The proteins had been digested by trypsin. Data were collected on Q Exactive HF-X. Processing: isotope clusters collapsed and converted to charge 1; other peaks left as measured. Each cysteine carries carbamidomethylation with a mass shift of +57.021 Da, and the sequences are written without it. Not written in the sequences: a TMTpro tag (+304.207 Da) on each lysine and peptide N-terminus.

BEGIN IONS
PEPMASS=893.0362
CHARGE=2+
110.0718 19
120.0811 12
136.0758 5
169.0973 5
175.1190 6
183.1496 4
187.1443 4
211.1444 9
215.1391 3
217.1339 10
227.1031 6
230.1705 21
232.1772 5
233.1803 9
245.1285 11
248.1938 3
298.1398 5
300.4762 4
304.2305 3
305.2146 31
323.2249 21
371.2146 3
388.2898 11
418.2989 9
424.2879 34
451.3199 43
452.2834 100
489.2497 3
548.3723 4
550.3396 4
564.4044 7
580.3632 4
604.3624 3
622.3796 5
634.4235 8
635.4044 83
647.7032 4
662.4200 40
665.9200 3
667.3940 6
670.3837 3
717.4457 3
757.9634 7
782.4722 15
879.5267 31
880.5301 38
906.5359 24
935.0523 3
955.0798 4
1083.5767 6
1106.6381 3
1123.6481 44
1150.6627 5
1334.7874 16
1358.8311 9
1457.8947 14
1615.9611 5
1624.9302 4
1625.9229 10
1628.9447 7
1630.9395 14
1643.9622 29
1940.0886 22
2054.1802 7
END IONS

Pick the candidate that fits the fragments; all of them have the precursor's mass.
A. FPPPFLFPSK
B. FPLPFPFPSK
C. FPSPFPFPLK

Answer: B (FPLPFPFPSK). Count of matched b and y ions: 6 for A, 10 for B and 4 for C.

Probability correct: 99%
Assigned peaks: Imm-F at 120.0811 | internal PL-CO at 183.1496 | internal PL at 211.1444 | internal PF-CO at 217.1339 | internal PF at 245.1285 | cleaved tag at 305.2146 | a1 at 424.2879 | y1 at 451.3199 | b1 at 452.2834 | internal PFPF at 489.2497 | a3 at 634.4235 | y3 at 635.4044 | b3 at 662.4200 | y9^2+ at 667.3940 | y4 at 782.4722 | y5 at 879.5267 | b5 at 906.5359 | y7 at 1123.6481 | b7 at 1150.6627